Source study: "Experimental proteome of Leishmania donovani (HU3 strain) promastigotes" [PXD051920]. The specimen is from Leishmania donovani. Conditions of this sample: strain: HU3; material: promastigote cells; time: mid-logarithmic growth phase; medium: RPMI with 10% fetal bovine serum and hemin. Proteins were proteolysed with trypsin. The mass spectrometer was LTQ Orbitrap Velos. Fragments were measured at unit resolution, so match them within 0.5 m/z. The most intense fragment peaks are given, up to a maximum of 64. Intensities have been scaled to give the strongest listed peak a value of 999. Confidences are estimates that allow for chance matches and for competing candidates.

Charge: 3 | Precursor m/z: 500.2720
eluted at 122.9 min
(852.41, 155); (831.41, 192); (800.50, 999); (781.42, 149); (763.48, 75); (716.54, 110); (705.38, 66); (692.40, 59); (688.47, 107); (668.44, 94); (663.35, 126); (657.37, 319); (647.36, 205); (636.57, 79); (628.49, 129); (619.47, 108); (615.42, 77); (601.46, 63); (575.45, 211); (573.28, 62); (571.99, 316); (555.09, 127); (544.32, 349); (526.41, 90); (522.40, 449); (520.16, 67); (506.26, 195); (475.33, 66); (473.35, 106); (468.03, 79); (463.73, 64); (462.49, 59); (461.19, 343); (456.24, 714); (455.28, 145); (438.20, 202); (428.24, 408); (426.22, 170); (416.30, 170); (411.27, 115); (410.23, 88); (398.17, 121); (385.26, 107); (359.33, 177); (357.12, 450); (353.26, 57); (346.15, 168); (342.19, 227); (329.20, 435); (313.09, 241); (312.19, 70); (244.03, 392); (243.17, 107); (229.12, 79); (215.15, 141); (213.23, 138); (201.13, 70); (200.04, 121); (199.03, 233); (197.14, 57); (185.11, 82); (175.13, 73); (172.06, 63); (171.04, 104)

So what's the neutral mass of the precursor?
1497.794 Da = 3 × (m/z − 1.00728).

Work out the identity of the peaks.
| m/z | ion |
|---|---|
| 175.13 | y1 |
| 244.03 | b3 |
| 312.19 | y2 |
| 357.12 | b4 |
| 416.30 | y7^2 |
| 438.20 | b5-18 or b10-18^2 |
| 456.24 | b5 |
| 475.33 | y3 |
| 522.40 | y9^2 |
| 571.99 | y10^2 |
| 628.49 | y11^2 |
| 663.35 | y5 |
| 668.44 | b7 |
| 705.38 | y13-18^2 |
| 831.41 | y7 |

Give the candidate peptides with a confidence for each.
{"AGDLVVLPAGMYHR": "99%"}

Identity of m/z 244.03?
m/z 244.03 corresponds to b3, i.e. the first 3 residues (AGD), charge 1+.

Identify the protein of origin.
1,2-Dihydroxy-3-keto-5-methylthiopentene dioxygenase, putative (CGC20_20405, A0A3S7X8L3), residues 210 to 223.